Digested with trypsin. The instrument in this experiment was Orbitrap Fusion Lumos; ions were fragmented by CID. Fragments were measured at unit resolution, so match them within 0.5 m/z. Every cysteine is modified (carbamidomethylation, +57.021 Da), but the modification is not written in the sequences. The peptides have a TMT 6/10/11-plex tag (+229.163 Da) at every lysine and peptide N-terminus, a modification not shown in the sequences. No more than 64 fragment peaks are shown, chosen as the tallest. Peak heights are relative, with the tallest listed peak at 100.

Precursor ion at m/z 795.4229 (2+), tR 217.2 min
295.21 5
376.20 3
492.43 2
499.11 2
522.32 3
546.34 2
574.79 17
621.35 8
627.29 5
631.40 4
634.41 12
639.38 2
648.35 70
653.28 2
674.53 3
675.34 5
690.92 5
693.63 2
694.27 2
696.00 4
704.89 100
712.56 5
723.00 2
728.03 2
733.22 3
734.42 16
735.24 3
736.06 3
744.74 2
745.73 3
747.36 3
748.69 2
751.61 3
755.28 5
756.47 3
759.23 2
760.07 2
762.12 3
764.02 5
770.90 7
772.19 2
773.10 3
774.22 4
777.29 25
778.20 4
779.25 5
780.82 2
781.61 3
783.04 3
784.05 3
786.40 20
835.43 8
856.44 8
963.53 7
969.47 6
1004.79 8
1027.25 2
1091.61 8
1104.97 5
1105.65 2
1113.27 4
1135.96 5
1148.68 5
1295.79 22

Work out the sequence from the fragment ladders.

The 2+ precursor at m/z 795.4229 corresponds to a neutral mass of 1588.831 Da.

y series, C-terminal end first, starting from the mass of water plus a proton (19.018):
y2 295.21: +276.19 = a gap (could be E + F, or E + M(+15.99), or L/I + Y, in either order)
y ion 627.29: +332.08 = an unresolved gap
y ion 755.28: +127.99 = Q
y ion 856.44: +101.16 = T
y ion 969.47: +113.03 = L/I
Remaining mass between the last y ion and MH+: 620.37 = an unresolved gap

Here is the b series, read from the N-terminus and starting from a proton (1.007):
b2 522.32: +521.31 = a gap (could be E + Y, after taking off the terminal +229.16, in either order)
b3 621.35: +99.03 = V
b4 734.42: +113.07 = L/I
b5 835.43: +101.01 = T
b6 963.53: +128.10 = Q
b7 1091.61: +128.08 = Q
b8 1148.68: +57.07 = G
b9 1295.79: +147.11 = F
Going from the last b ion to the whole peptide (MH+ minus water): 276.04 = a gap (could be E + F, or E + M(+15.99), or L/I + Y, in either order)

Partial sequence: <gap 521.31>VLTQQGF<gap 276.19>. Each L may be isoleucine.

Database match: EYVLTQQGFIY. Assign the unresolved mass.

- (+229.16)-EY: calculated 521.269, observed 521.31
- IY: calculated 276.147, observed 276.19
Calculated mass 1588.834 Da; observed 1588.831 Da.

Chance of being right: 99%
Peaks accounted for: 1295.79 b9; 786.40 precursor-H2O(2+); 734.42 b4; 1091.61 b7; 856.44 y7; 621.35 b3; 835.43 b5; 963.53 b6; 969.47 y8; 1148.68 b8; 627.29 y5; 755.28 y6; 295.21 y2; 735.24 b4 iso1; 756.47 y6 iso1; 522.32 b2